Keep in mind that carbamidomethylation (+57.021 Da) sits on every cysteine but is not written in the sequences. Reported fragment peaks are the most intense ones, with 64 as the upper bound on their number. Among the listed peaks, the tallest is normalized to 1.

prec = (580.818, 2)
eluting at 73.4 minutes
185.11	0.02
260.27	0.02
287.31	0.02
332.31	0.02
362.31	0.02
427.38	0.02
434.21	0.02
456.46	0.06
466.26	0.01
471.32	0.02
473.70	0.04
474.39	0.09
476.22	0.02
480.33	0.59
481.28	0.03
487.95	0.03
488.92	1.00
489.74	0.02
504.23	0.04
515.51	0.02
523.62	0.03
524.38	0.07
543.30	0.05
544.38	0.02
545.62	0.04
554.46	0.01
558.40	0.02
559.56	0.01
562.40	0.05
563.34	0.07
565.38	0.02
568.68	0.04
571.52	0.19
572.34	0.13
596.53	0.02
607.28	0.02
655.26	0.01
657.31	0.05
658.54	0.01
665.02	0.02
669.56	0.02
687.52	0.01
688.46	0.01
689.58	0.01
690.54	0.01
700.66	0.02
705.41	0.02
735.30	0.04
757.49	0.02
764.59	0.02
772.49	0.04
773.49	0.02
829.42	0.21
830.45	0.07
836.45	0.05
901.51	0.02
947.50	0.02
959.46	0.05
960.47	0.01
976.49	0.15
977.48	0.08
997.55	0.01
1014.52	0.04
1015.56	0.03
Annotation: 260.27 y2 +IK | 543.30 y5 +SPV | 657.31 y6 +N | 772.49 y7 +D | 829.42 y8 +G | 976.49 y9 +F | 488.92 y9^2+ | 524.38 y10^2+ +A | 332.31 b3 +LAF | 504.23 b5 +GD | 901.51 b9 | 1014.52 b10 +I | 959.46 y9-NH3 | 571.52 p-H2O^2+ | 544.38 y5 iso1 | 773.49 y7 iso1 | 830.45 y8 iso1 | 960.47 y9-NH3 iso1 | 977.48 y9 iso1
Best match: LAFGDNSPVIK
Est. probability: 99%
Other candidates: n/a
Mods: none | Chemical formula: C53H85N13O16 | Monoisotopic mass: 1159.6237 Da | Backbone bonds with an ion: 8 of 10 | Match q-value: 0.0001 | Measured neutral mass: 1159.621 Da | Order not fixed by the main ion series: S7-V9

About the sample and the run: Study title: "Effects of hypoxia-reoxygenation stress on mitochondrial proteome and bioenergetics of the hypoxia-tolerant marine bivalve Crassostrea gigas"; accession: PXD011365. Organism(s): Magallana gigas. The sample: material: gill mitochondria; extract: phosphoprotein-enriched mitochondrial proteins. The peptides come from proteins digested with trypsin. Method used for fragmentation: CID. Fragment m/z values are accurate only to about 0.5.